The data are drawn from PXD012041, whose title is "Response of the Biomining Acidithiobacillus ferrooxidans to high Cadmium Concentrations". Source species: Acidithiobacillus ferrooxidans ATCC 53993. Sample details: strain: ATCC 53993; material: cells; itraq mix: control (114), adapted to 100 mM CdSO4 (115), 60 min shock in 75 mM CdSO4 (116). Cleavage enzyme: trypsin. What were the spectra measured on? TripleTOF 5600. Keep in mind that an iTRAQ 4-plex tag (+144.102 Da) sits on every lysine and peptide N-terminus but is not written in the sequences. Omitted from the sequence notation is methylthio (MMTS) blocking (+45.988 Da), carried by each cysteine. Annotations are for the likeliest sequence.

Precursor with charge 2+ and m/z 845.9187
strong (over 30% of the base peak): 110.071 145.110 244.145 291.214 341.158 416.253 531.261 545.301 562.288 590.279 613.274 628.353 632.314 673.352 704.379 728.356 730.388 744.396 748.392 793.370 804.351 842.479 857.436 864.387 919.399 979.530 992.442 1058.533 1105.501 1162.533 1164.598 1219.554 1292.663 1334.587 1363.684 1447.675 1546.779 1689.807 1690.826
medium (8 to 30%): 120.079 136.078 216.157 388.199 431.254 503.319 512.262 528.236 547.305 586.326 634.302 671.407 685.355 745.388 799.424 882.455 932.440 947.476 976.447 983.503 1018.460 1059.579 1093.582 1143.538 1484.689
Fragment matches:
864.387,y_9
992.442,y_10
1219.554,y_12
1334.587,y_13
1447.675,y_14
586.326,b_4
145.110,cleaved tag
Likeliest peptide: VLDNLQAVCNAAGGR [90%]
Mods: only the fixed ones
Chemical formula: C66[13C]3H119N22[15N]O22S2
Precursor mass error: -10.9 ppm
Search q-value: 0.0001
Species: Acidithiobacillus ferrooxidans
Precursor neutral mass: 1689.823 Da